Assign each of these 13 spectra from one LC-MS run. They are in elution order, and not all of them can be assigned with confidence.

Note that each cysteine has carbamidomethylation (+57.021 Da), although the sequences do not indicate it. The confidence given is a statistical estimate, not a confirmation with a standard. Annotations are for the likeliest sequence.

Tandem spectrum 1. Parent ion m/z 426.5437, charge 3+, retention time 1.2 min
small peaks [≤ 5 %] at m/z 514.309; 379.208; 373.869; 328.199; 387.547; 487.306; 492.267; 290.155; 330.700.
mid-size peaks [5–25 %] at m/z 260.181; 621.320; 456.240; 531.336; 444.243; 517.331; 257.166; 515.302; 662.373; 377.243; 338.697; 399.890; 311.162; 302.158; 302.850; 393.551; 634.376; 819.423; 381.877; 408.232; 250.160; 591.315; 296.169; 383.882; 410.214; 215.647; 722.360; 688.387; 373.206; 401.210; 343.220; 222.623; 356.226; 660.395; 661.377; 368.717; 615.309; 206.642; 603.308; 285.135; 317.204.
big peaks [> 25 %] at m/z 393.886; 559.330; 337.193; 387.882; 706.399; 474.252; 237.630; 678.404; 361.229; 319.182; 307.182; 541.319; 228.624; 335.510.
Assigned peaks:
ion	m/z
b2	260.181
b3	361.229
b5	559.330
b6	706.399
y2-98	250.160
y3-98	337.193
y4-98	474.252
y4-98^2	237.630
y5-98	621.320
y5-98^2	311.162
y6-98	722.360
y7-98	819.423
y7-98^2	410.214
b3-18	343.220
b5-18	541.319
b6-18	688.387
a5	531.336
a6	678.404
precursor-98^3	393.886
FH internal	285.135
Rank 1: R[+6.0201]PTPTFHSS[+79.9663]R[+6.0201]
Reliability: fair
Could also be: R[+6.0201]PTPTFHS[+79.9663]SR[+6.0201] - speculative
Positional isomers that this scan does not fully resolve.
Protein's organism: Homo sapiens

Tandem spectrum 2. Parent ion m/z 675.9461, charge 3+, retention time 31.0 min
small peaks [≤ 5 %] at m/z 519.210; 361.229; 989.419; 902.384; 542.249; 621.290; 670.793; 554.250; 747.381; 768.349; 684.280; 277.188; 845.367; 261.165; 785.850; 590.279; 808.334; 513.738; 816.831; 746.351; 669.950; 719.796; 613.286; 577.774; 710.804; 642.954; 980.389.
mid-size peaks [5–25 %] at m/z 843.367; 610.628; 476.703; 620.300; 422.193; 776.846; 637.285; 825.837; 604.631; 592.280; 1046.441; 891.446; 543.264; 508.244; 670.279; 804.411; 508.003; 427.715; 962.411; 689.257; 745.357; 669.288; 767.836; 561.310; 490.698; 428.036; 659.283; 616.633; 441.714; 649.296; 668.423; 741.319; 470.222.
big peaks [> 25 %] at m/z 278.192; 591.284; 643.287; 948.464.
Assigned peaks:
ion	m/z
y2	278.192
y5	659.283
y6	845.367
y7	902.384
y8	989.419
y9	1046.441
y12^2	669.288
b4	508.244
b5	689.257
b8	980.389
b8^2	490.698
b9^2	519.210
b12^2	684.280
b13^2	719.796
y2-17	261.165
y3-98	361.229
y5-98	561.310
y6-98	747.381
y7-98	804.411
y8-98	891.446
y9-98	948.464
y10-98^2	543.264
y12-98^2	620.300
b5-98	591.284
b7-98	745.357
b8-98^2	441.714
b9-98^2	470.222
b10-98^2	513.738
b11-98^2	542.249
b15-98^2	825.837
precursor-98^3	643.287
precursor-18^3	669.950
Rank 1: TER[+6.0201]DT[+79.9663]PGHGSGWAET[+79.9663]PR[+6.0201]
Reliability: firm
Modifications: a heavy SILAC label on R3, phosphorylation on T5, phosphorylation on T15 and a heavy SILAC label on R17
Chemical formula: C65[13C]12H118N26O34P2
Protein's organism: Homo sapiens

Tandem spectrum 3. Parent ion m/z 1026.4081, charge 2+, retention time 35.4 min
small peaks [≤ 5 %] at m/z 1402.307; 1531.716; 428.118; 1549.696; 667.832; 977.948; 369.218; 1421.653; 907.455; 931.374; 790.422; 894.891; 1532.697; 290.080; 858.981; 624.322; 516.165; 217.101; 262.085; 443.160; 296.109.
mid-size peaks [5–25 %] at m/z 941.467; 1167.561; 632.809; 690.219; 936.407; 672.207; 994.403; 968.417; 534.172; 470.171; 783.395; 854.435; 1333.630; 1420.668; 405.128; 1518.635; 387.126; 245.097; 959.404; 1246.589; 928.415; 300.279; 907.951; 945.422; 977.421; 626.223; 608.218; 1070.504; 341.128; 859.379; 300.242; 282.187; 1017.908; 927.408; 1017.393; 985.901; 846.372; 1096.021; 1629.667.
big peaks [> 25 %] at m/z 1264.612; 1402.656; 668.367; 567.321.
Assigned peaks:
ion	m/z
y2	282.187
y3	369.218
y5	567.321
y6	668.367
y7	783.395
y8	854.435
y9	941.467
y10	1070.504
y11	1167.561
y12	1264.612
y12^2	632.809
y14	1518.635
b2	245.097
b3	405.128
b4	534.172
y12-18	1246.589
y13-98	1333.630
y14-98	1420.668
y15-98	1549.696
y15-18	1629.667
b3-64	341.128
b4-64	470.171
b4-18	516.165
b6-98	690.219
a2	217.101
precursor-98^2	977.421
precursor-64^2	994.403
precursor-18^2	1017.393
CE-28 internal	262.085
CE internal	290.080
Rank 1: M[+15.9949]PCESS[+79.9663]PPESADTPTSTR[+6.0201]
Reliability: good
Modifications: oxidation on M1, phosphorylation on S6 and a heavy SILAC label on R18
Chemical formula: C71[13C]6H125N22O37PS2
Protein's organism: Homo sapiens

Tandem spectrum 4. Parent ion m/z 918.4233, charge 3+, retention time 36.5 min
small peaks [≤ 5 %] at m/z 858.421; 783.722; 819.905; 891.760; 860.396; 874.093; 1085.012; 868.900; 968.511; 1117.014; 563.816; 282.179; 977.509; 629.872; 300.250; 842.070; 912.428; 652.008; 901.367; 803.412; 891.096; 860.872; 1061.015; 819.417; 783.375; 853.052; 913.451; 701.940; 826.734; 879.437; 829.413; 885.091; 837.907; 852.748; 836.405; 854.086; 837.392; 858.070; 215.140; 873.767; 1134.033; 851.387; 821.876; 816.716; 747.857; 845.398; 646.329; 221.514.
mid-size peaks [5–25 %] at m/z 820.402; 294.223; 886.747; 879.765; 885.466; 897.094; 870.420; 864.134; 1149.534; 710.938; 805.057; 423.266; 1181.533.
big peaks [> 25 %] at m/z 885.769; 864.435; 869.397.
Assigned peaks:
ion	m/z
y2	294.223
y3	423.266
y9^2	563.816
y10^2	629.872
y11^2	710.938
y15^2	977.509
y15-18^2	968.511
b18-98^2	1117.014
b19-98^2	1181.533
a2	215.140
precursor-98^3	885.769
precursor-64^3	897.094
precursor-18^3	912.428
Rank 1: LEM[+15.9949]QS[+79.9663]DEECDR[+6.0201]K[+4.0251]PLSR[+6.0201]EDEIR[+6.0201]
Reliability: good
Modifications: oxidation on M3, phosphorylation on S5, a heavy SILAC label on R11, a SILAC label on K12, a heavy SILAC label on R16 and a heavy SILAC label on R21
Chemical formula: C87[13C]18H172[2H]4N33O46PS2
Protein's organism: Homo sapiens

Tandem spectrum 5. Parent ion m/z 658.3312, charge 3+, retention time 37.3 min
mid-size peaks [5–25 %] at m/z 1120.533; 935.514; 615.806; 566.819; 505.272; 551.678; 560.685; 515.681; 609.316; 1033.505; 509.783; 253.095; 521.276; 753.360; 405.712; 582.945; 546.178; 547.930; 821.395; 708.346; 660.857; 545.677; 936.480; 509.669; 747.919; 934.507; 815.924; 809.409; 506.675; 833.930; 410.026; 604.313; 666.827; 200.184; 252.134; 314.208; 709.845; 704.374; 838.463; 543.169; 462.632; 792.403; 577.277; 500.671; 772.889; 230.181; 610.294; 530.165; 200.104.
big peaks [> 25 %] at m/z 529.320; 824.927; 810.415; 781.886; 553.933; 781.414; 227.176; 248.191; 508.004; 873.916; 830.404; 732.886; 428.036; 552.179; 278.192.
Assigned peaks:
ion	m/z
y5	529.320
y11^2	615.806
y13^2	709.845
y14^2	753.360
y16^2	830.404
y16^3	553.933
y17^2	873.916
y17^3	582.945
b2	227.176
b3	314.208
y11-98^2	566.819
y13-98^2	660.857
y14-98^2	704.374
y15-98^2	732.886
y16-98^2	781.414
y16-18^2	821.395
y17-98^2	824.927
PPG internal	252.134
Rank 1: IISPGSSTPSSTR[+6.0201]S[+79.9663]PPPGR[+6.0201]
Reliability: fair
Could also be: IISPGSSTPS[+79.9663]STR[+6.0201]SPPPGR[+6.0201] - speculative; IISPGSSTPSS[+79.9663]TR[+6.0201]SPPPGR[+6.0201] - speculative; IISPGSSTPSST[+79.9663]R[+6.0201]SPPPGR[+6.0201] - speculative
Positional isomers that this scan does not fully resolve.
Protein's organism: Homo sapiens

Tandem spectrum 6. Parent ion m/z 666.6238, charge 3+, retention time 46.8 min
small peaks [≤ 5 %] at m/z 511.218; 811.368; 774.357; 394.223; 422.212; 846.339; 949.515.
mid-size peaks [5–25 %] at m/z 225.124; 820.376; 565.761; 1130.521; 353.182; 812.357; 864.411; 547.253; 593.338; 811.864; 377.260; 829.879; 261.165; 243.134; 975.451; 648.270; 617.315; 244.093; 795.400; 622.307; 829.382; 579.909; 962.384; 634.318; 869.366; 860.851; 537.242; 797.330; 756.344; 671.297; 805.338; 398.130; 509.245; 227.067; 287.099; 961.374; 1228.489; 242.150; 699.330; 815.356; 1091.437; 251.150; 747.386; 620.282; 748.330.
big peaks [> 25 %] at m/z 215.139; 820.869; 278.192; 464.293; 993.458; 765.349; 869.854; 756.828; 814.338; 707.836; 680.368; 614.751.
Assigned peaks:
ion	m/z
y2	278.192
b11	1228.489
y2-17	261.165
Rank 1: SEPEDDIESPEYAEEPR[+6.0201]
Reliability: speculative

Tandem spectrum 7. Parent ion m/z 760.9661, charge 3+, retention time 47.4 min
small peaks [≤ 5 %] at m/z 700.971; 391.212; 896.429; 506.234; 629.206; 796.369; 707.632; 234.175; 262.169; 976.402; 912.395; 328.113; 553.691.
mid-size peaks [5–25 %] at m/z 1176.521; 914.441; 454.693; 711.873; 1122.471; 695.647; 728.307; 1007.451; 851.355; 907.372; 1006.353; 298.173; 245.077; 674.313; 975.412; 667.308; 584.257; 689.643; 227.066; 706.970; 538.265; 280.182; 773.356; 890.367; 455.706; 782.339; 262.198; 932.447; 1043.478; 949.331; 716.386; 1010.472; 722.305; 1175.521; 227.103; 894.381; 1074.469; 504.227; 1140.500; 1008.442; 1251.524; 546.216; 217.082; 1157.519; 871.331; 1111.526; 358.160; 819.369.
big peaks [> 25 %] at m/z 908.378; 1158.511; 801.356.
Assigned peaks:
ion	m/z
y2	298.173
y6	773.356
y8	975.412
y9	1074.469
y10	1175.521
b2	262.198
b8^2	553.691
y2-64	234.175
y9-64	1010.472
y10-64	1111.526
y10-18	1157.519
y10-17	1158.511
b7-98	871.331
precursor-98^3	728.307
Rank 1: R[+6.0201]VS[+79.9663]S[+79.9663]DEEHTVDSCISDM[+15.9949]K[+4.0251]
Reliability: fair

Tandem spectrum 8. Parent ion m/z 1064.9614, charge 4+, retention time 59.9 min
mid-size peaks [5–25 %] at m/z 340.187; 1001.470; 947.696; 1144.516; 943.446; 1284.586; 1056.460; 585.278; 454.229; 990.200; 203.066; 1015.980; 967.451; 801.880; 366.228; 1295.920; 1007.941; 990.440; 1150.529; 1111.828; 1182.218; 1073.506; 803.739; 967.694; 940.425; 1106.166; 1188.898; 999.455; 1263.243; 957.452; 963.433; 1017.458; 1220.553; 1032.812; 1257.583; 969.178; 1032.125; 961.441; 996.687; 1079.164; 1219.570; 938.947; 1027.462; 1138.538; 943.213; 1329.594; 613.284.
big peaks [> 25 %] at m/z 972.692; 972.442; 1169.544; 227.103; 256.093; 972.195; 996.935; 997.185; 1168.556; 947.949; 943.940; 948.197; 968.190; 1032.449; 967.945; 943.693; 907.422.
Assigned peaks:
ion	m/z
y4	366.228
y11	1168.556
y17^2	907.422
y20^2	1073.506
y35^4	996.687
b2	203.066
b6	613.284
y11-18	1150.529
b3-18	256.093
y35^4 M+1	996.935
y35^4 M+2	997.185
Rank 1: DSAPELNVS[+79.9663]S[+79.9663]SETEEDK[+4.0251]EEAK[+4.0251]PDGEK[+4.0251]DPDFNQSNGGTK[+4.0251]
Reliability: speculative
Could also be: DSAPELNVS[+79.9663]SS[+79.9663]ETEEDK[+4.0251]EEAK[+4.0251]PDGEK[+4.0251]DPDFNQSNGGTK[+4.0251] - speculative; DSAPELNVSS[+79.9663]S[+79.9663]ETEEDK[+4.0251]EEAK[+4.0251]PDGEK[+4.0251]DPDFNQSNGGTK[+4.0251] - speculative; DSAPELNVS[+79.9663]SSET[+79.9663]EEDK[+4.0251]EEAK[+4.0251]PDGEK[+4.0251]DPDFNQSNGGTK[+4.0251] - speculative
Positional isomers that this scan does not fully resolve.

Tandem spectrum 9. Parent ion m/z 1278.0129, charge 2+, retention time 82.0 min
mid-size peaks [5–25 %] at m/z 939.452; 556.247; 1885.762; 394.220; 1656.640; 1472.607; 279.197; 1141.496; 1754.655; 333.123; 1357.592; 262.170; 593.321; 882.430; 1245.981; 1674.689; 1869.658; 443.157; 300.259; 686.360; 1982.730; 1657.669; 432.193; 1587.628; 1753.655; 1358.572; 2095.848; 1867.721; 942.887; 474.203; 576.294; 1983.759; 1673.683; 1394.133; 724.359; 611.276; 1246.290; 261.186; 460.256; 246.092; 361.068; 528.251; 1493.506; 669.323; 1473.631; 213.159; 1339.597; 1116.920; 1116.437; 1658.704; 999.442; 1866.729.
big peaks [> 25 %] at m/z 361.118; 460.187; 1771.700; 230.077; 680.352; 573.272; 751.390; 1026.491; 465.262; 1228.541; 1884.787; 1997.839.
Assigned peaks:
ion	m/z
y2	279.197
y3	394.220
y4	465.262
y5	593.321
y6	680.352
y7	751.390
y8	882.430
y9	939.452
y10	1026.491
y11	1141.496
y12	1228.541
y13	1357.592
y14	1472.607
y15	1587.628
y16	1754.655
y17	1869.658
y18	1982.730
y19	2095.848
b2	230.077
b3	361.118
b4	460.187
b5	573.272
b6	686.360
y2-18	261.186
y2-17	262.170
y5-17	576.294
y16-98	1656.640
y17-98	1771.700
y18-98	1884.787
y18-98^2	942.887
y19-98	1997.839
y19-98^2	999.442
b4-17	443.157
b5-17	556.247
b6-17	669.323
a3	333.123
a4	432.193
VL internal	213.159
NM internal	246.092
Rank 1: DNMVLIDS[+79.9663]DDESDSGMASQADQK[+4.0251]
Reliability: firm
Modifications: phosphorylation on S8 and a SILAC label on K23
Chemical formula: C96H152[2H]4N27O48PS2
Protein's organism: Homo sapiens

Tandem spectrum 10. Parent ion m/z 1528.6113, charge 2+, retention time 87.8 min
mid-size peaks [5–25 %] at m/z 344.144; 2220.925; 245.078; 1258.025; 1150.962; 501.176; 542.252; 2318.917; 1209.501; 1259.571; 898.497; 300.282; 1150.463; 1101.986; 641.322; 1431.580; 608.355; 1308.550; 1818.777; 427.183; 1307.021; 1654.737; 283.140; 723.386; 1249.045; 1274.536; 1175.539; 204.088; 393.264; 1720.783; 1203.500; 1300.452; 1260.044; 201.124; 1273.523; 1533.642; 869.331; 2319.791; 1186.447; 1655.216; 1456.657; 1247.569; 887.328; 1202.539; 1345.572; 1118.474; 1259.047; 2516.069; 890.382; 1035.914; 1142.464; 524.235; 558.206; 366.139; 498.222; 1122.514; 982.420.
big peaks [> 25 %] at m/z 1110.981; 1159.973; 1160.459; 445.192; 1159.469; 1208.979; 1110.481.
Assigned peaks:
ion	m/z
y3	393.264
y5	608.355
y6	723.386
y7	890.382
y10	1300.452
b2	245.078
b3	344.144
b4	445.192
b5	542.252
b6	641.322
y11-98	1273.523
y13-98	1431.580
y22-98^2	1159.469
y23-98^2	1208.979
b4-18	427.183
b5-18	524.235
PGGCE internal	501.176
y22-98^2 M+1	1159.973
y11-98 M+1	1274.536
Rank 1: DEVTPVPGGCEGPMTSAAS[+79.9663]DQS[+79.9663]DSQLEK[+4.0251]
Reliability: tentative
Could also be: DEVTPVPGGCEGPMTS[+79.9663]AASDQS[+79.9663]DSQLEK[+4.0251] - speculative
Positional isomers that this scan does not fully resolve.
Protein's organism: Homo sapiens

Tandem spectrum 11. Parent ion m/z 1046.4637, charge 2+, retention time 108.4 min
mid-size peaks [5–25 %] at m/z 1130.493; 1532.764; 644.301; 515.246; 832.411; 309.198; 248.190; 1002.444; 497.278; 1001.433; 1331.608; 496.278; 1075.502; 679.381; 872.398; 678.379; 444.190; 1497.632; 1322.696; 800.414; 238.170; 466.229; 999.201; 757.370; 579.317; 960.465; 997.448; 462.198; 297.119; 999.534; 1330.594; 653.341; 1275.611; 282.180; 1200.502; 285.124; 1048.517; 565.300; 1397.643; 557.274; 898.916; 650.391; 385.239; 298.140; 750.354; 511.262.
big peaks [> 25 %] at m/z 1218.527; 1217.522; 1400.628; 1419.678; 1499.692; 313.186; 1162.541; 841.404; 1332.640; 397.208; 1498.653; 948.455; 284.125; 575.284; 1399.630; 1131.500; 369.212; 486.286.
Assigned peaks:
ion	m/z
y2	238.170
y3	385.239
y4	486.286
y8	960.465
y9	1075.502
y10	1162.541
y11	1275.611
y12	1332.640
y13	1419.678
y14	1532.764
b5-98	462.198
b6-98	575.284
b9-98	832.411
Rank 1: S[+79.9663]SGTFLSGLSDCTNVTFSK[+4.0251]
Reliability: fair
Could also be: SSGT[+79.9663]FLSGLSDCTNVTFSK[+4.0251] - speculative
Positional isomers that this scan does not fully resolve.
Protein's organism: Homo sapiens

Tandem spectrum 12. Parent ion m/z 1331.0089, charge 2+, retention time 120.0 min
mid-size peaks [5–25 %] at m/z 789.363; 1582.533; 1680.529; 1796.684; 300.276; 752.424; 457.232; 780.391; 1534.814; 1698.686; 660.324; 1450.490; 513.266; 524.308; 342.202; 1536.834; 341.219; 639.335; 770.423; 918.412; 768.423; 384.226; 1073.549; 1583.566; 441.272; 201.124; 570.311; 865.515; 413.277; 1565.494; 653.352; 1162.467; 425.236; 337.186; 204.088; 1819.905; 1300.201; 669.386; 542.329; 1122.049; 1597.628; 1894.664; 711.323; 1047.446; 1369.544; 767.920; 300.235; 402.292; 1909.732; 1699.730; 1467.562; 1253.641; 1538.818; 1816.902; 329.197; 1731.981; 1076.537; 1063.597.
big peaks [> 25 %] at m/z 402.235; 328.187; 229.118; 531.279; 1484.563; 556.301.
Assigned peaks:
ion	m/z
y4	402.235
y5	531.279
y6	660.324
y7	789.363
y8	918.412
y9	1047.446
y10	1162.467
b2	229.118
b3	328.187
b4	441.272
b5	556.301
b6	669.386
b7	770.423
y4-18	384.226
y5-18	513.266
y13-98	1565.494
y14-98	1680.529
y16-98	1894.664
b7-18	752.424
b8-18	865.515
a2	201.124
a4	413.277
EVI internal	342.202
EVID internal	457.232
Rank 1: VEVIDLTIDS[+79.9663]S[+79.9663]S[+79.9663]DEEEEEPSAK
Reliability: firm
Modifications: phosphorylation on S10, phosphorylation on S11 and phosphorylation on S12
Chemical formula: C100H164N23O55P3
Protein's organism: Homo sapiens

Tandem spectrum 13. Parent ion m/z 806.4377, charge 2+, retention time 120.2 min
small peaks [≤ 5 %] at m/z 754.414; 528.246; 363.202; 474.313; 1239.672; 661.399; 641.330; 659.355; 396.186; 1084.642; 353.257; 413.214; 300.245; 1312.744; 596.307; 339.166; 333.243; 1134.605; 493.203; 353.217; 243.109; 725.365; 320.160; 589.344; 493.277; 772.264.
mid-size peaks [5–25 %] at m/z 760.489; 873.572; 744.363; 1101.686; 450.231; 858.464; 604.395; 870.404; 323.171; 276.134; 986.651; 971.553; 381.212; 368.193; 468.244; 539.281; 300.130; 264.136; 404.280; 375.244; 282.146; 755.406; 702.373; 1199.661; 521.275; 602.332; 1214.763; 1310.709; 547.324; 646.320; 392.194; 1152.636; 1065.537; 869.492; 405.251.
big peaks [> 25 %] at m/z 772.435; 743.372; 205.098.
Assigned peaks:
ion	m/z
y6	702.373
y8	858.464
y9	971.553
y10	1084.642
y11	1199.661
y12	1312.744
b4	300.130
b5	413.214
b6	528.246
b7	641.330
b8	754.414
y3-98	333.243
y4-98	404.280
y6-98	604.395
y8-98	760.489
y9-98	873.572
y10-98	986.651
y11-98	1101.686
y12-98	1214.763
b5-17	396.186
GGQ internal	243.109
Rank 1: GGGQLDLLGVSLAS[+79.9663]LK[+4.0251]
Reliability: good
Modifications: phosphorylation on S14 and a SILAC label on K16
Chemical formula: C67H115[2H]4N18O25P
Protein's organism: Homo sapiens

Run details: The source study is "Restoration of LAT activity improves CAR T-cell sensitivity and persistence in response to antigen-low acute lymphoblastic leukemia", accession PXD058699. Sample source (organism): Homo sapiens. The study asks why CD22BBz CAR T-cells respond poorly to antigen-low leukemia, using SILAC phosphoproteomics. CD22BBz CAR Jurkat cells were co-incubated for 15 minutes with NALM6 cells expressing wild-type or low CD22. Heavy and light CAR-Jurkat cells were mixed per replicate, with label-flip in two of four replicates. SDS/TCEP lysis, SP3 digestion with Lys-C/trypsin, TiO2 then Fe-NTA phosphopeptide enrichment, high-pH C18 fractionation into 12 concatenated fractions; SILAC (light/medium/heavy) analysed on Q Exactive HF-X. Recorded for this sample: strain: Jurkat (CD22BBz CAR clone) co-incubated with NALM6; material: cells; time: 15 min co-incubation; extract: phosphopeptides (TiO2 and Fe-NTA enrichment); fraction: high pH fraction 5. The sample was digested using trypsin. Acquired on Q Exactive HF-X with HCD.